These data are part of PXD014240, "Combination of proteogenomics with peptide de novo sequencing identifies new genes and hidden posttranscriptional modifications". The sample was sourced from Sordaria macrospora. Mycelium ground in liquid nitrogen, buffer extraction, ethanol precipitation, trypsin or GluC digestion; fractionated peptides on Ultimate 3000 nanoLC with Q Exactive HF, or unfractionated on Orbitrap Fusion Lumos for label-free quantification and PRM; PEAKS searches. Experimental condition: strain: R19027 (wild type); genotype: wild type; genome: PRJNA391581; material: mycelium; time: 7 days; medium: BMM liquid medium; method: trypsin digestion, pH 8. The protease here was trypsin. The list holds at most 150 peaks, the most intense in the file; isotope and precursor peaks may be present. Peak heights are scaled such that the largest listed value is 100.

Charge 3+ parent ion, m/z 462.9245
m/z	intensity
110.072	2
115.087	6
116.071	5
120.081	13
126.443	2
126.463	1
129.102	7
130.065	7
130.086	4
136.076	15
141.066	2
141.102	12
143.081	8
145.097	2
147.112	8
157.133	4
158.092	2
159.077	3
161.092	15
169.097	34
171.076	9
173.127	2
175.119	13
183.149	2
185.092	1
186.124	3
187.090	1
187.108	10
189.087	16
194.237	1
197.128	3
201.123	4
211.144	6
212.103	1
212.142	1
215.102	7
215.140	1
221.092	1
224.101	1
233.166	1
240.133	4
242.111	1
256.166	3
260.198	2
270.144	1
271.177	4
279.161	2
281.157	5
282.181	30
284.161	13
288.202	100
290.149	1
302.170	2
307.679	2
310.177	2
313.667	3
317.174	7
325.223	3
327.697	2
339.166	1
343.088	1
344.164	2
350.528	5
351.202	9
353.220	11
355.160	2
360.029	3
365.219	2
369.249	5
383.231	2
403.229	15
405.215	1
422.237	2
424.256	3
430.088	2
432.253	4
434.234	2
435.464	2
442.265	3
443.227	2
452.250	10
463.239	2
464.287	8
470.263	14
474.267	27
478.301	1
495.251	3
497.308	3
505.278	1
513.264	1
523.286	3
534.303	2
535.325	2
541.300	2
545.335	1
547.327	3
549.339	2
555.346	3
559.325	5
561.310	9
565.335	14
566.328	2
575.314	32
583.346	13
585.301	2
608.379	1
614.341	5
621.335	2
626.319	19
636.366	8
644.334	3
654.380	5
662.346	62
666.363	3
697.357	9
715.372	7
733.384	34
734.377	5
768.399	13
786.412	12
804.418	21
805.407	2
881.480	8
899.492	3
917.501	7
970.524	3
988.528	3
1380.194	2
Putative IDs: {"TSLPALAASTADLR": "very high"}
Mods: none
Formula: C59H103N17O21
Calculated mass: 1385.7514 Da
Precursor error: +0.2 ppm
Share of listed intensity explained: 66%
Backbone bonds with an ion: 11 of 13
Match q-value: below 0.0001
Organism: Sordaria macrospora
Observed mass: 1385.752 Da
Residues whose order the peaks leave open: T1-S2, P4-A5
Assignments: 175.119 [y1 +R], 288.202 [y2 +L], 403.229 [y3 +D], 474.267 [y4 +A], 575.314 [y5 +T], 662.346 [y6 +S], 733.384 [y7 +A], 804.418 [y8 +A], 917.501 [y9 +L], 189.087 [b2 +TS], 302.170 [b3 +L], 470.263 [b5 +PA], 583.346 [b6 +L], 654.380 [b7 +A], 158.092 [y1-NH3], 271.177 [y2-NH3], 644.334 [y6-H2O], 715.372 [y7-H2O], 786.412 [y8-H2O], 899.492 [y9-H2O], 970.524 [y10-H2O], 171.076 [b2-H2O], 284.161 [b3-H2O], 452.250 [b5-H2O], 565.335 [b6-H2O], 636.366 [b7-H2O], 161.092 [a2], 442.265 [a5], 555.346 [a6], 115.087 [internal-AA-CO], 141.066 [internal-AS-H2O], 141.102 [internal-PA-CO], 143.081 [internal-AA], 159.077 [internal-AS], 169.097 [internal-PA], 173.127 [internal-SL-CO], 183.149 [internal-LP-CO], 201.123 [internal-SL], 211.144 [internal-LP], 256.166 [internal-ALA], 282.181 [internal-LPA], 353.220 [internal-PALA], 424.256 [internal-PALAA]